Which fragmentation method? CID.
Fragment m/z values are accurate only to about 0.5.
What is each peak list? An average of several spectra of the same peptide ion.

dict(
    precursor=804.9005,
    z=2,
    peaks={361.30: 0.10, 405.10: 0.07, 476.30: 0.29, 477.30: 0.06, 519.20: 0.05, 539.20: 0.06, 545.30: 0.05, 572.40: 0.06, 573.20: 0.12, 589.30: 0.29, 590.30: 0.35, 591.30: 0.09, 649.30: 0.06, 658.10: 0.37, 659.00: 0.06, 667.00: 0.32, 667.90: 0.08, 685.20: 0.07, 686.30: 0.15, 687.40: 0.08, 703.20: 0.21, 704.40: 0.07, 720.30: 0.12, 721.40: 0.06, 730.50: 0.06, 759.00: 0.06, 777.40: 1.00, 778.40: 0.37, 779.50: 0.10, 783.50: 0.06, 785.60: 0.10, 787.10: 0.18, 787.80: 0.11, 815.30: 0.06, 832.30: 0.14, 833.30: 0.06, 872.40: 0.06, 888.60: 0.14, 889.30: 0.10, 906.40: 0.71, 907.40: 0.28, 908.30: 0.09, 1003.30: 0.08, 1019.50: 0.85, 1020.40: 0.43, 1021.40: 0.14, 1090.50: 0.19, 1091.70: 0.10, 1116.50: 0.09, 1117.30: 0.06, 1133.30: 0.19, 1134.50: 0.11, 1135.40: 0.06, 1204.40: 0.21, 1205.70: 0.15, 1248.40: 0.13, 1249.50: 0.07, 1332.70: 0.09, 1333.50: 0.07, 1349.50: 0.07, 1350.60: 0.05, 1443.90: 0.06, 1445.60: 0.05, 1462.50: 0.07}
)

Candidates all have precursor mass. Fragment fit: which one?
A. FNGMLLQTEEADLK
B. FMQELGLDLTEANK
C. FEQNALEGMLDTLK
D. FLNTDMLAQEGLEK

FEQNALEGMLDTLK, labeled C.

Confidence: 99%
Assignments: [(777.40, "y7+"), (1019.50, "y9+"), (906.40, "y8+"), (778.40, "y7+ M+1"), (590.30, "b5+"), (667.00, "y12++"), (476.30, "y4+"), (589.30, "y5+"), (907.40, "y8+ M+1"), (703.20, "b6+"), (1090.50, "y10+"), (686.30, "b6-NH3+"), (832.30, "b7+"), (1248.40, "b11+"), (573.20, "b5-NH3+"), (720.30, "y6+"), (1091.70, "y10+ M+1"), (889.30, "b8+"), (361.30, "y3+"), (591.30, "b5+ M+1"), (1116.50, "b10-NH3+"), (1332.70, "y12+"), (1003.30, "b9-NH3+"), (687.40, "b6-NH3+ M+1"), (1333.50, "y12+ M+1"), (405.10, "b3+"), (1462.50, "b13+"), (1249.50, "b11+ M+1"), (685.20, "b6-H2O+"), (1349.50, "b12+"), (815.30, "b7-NH3+"), (721.40, "y6+ M+1"), (833.30, "b7+ M+1"), (477.30, "y4+ M+1"), (872.40, "b8-NH3+"), (1117.30, "b10-NH3+ M+1"), (1350.60, "b12+ M+1"), (1445.60, "b13-NH3+"), (519.20, "b4+")]